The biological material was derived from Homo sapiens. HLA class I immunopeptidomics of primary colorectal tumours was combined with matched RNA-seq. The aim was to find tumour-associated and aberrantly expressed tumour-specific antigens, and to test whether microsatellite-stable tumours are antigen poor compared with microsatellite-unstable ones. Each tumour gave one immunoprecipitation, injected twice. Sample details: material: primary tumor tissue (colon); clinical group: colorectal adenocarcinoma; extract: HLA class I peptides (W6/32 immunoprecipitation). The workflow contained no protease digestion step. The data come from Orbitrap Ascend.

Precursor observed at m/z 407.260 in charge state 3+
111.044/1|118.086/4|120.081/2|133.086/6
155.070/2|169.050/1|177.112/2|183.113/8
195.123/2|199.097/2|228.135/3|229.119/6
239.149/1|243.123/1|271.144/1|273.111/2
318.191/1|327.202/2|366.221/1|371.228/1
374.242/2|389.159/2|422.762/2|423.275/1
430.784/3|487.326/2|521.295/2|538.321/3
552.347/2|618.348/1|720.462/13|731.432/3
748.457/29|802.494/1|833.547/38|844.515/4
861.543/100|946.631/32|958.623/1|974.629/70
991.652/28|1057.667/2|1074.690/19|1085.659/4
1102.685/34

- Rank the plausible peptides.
  RPRQPLLLQV
Confidence in the match: 0.99

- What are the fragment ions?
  [(118.086, "y1"), (538.321, "b4"), (318.191, "b5 2+"), (748.457, "b6"), (861.543, "b7"), (974.629, "b8"), (1102.685, "b9"), (228.135, "y2-H2O"), (229.119, "y2-NH3"), (521.295, "b4-NH3"), (618.348, "b5-NH3"), (731.432, "b6-NH3"), (366.221, "b6-NH3 2+"), (844.515, "b7-NH3"), (422.762, "b7-NH3 2+"), (1085.659, "b9-NH3"), (720.462, "a6"), (833.547, "a7"), (946.631, "a8"), (1074.690, "a9")]

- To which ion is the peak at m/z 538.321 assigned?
  Peak at m/z 538.321, assigned b4: the first 4 residues (RPRQ), charge 1+.

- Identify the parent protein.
  Left-right determination factor 1 (LEFTY1, O75610), residues 192 to 201; the same sequence is also encoded elsewhere (other genes: 1).

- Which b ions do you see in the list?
  b4, b5, b6, b7, b8 and b9.

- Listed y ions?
  y1.